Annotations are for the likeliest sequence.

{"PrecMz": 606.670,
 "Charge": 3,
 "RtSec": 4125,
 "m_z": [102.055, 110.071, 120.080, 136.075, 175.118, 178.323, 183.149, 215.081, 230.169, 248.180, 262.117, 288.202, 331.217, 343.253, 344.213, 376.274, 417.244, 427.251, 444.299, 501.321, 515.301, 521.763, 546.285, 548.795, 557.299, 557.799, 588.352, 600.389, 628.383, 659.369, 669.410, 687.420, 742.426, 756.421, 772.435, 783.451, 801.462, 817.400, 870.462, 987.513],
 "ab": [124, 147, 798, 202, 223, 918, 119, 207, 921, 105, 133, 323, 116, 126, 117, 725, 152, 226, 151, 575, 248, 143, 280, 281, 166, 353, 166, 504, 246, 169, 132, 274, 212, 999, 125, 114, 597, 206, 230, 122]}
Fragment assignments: [(175.118, "y1 +R"), (417.244, "y3 +IE"), (546.285, "y4 +Q(deam)"), (659.369, "y5 +L"), (756.421, "y6 +P"), (870.462, "y7 +N"), (331.217, "b1 +(tmt)-T"), (444.299, "b2 +I"), (501.321, "b3 +G"), (600.389, "b4 +V"), (687.420, "b5 +S"), (801.462, "b6 +N"), (669.410, "b5-H2O"), (783.451, "b6-H2O"), (262.117, "int. NF"), (102.055, "immonium E"), (120.080, "immonium F"), (230.169, "intact tag")]
Hits:
- (tmt)-TIGVSNFNPLQ(deam)IER - 99%
Elemental formula: C78[13C]4H133N20[15N]O25
Calculated mass: 1816.9886 Da
Cleavages seen: 12 of 13
Precursor neutral mass: 1816.988 Da
Residues whose order the peaks leave open: I12-E13

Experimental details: Sample species: Mus musculus. The proteins were cleaved with trypsin. The experiment used Orbitrap Fusion Lumos as its mass spectrometer.